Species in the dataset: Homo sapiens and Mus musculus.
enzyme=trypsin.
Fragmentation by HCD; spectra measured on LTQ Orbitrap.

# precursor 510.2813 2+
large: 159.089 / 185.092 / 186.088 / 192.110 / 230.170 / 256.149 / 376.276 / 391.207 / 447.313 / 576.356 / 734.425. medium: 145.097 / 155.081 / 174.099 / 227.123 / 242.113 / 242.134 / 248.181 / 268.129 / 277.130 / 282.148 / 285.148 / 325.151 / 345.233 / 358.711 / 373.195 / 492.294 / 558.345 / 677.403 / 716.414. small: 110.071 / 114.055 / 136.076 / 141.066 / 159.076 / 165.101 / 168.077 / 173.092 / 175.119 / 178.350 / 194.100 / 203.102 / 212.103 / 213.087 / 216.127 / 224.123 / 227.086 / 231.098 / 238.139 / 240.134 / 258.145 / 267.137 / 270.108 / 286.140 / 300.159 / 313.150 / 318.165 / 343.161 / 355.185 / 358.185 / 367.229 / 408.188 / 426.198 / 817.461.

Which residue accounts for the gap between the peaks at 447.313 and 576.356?
Peak-to-peak difference 129.043; matches glutamate (E), residue mass 129.043.

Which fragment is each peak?
y1 +K(+229.16): 376.276
y2 +A: 447.313
y3 +E: 576.356
y4 +T: 677.403
y5 +G: 734.425
b1 +(+42.01)-A: 114.055
b2 +A: 185.092
b3 +T: 286.140
b4 +G: 343.161
y3-H2O: 558.345
y5-H2O: 716.414
y5-H2O^2+: 358.711
y6-H2O: 817.461
b3-H2O: 268.129
b4-H2O: 325.151
b5-H2O: 426.198
a3: 258.145
whole tag: 230.170

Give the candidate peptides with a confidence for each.
(+42.01)-AATGTEAK(+229.16) [99%]

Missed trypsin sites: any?
Missed sites: 0.

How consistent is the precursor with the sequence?
Computed m/z 510.2822, giving -1.7 ppm error.

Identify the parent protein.
Uridine phosphorylase 1 (Upp1, P52624, Mus musculus), residues 2 to 9.